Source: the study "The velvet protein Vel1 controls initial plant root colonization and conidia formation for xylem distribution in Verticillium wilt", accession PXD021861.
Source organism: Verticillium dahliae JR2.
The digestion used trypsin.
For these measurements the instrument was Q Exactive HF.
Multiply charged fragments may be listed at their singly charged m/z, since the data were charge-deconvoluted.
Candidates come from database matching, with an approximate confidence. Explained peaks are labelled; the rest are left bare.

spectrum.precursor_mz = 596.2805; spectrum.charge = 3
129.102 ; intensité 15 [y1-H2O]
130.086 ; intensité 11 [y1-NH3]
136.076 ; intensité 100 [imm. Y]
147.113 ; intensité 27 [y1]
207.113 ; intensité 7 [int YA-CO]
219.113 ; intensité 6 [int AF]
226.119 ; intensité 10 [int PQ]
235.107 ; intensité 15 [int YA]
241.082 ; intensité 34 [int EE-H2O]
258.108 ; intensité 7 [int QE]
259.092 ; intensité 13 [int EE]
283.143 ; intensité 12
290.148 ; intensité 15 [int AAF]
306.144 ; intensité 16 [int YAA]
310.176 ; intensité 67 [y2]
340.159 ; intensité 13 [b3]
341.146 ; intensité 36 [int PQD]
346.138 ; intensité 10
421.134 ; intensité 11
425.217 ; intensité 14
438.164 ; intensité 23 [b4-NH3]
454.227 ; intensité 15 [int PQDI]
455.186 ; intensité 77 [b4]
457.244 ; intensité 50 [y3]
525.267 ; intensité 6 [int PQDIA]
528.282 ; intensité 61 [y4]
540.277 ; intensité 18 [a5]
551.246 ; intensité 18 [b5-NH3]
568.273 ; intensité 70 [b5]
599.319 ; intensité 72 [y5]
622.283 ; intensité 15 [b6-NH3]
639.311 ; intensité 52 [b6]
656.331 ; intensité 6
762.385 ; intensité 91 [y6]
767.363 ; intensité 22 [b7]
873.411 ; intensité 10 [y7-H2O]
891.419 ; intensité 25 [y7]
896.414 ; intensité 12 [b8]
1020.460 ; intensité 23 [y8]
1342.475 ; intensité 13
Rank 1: NPQDIAQEEYAAFYK
Est. probability: 99%
Other possibilities: nothing close
Mods: none
Elemental formula: C81H115N19O27
Theoretical neutral mass: 1785.8210 Da
Bond coverage: 12 of 14
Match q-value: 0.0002
Species: Verticillium dahliae
Neutral mass: 1785.820 Da